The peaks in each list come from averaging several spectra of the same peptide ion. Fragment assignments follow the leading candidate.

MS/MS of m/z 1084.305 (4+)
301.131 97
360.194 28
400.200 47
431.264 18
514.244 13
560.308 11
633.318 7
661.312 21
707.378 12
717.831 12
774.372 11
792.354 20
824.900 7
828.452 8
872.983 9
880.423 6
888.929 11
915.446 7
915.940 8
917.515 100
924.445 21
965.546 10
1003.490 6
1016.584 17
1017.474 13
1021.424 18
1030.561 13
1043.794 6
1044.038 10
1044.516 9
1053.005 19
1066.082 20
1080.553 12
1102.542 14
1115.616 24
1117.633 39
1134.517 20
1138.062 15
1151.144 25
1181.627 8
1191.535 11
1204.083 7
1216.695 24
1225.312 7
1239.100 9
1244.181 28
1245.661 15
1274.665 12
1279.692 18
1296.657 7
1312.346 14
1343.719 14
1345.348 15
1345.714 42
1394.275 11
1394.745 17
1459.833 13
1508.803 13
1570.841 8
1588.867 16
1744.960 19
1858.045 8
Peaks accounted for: {"431.264": "y4", "560.308": "y5", "707.378": "y6", "917.515": "y8", "1016.584": "y9", "1117.633": "y10", "1216.695": "y11", "1459.833": "y13", "1588.867": "y14", "1744.960": "y16", "872.983": "y16++", "1858.045": "y17", "1030.561": "y19++", "1066.082": "y20++", "1115.616": "y21++", "1151.144": "y22++", "1244.181": "y23++", "1279.692": "y24++", "1343.719": "y25++", "1181.627": "y34+++", "1225.312": "y35+++", "1312.346": "y37+++", "301.131": "b2", "400.200": "b3", "514.244": "b4", "661.312": "b5", "792.354": "b6", "1021.424": "b9", "1134.517": "b10", "1191.535": "b11", "717.831": "b13++", "774.372": "b14++", "824.900": "b15++", "888.929": "b16++", "924.445": "b17++", "1017.474": "b18++", "1053.005": "b19++", "1102.542": "b20++", "1138.062": "b21++", "1239.100": "b23++", "1570.841": "y14-H2O", "880.423": "b16-NH3++", "915.446": "b17-H2O++", "915.940": "b17-NH3++", "633.318": "a5"}
First choice: YHVNFMGGDLGKDLTQAWAVAMALGVEDKVTVPLFEGVQK
Est. probability: 0.99
Other possibilities: n/a
Mods: none; Molecular formula: C197H305N49O57S2; Order taken from the database: Y1-H2, G7-D9, K12-D13, M22-A23, G25-V26, D28-K29, P33-L34, G37-K40

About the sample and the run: The sample was obtained from Escherichia coli. MS2 fragmentation method: HCD.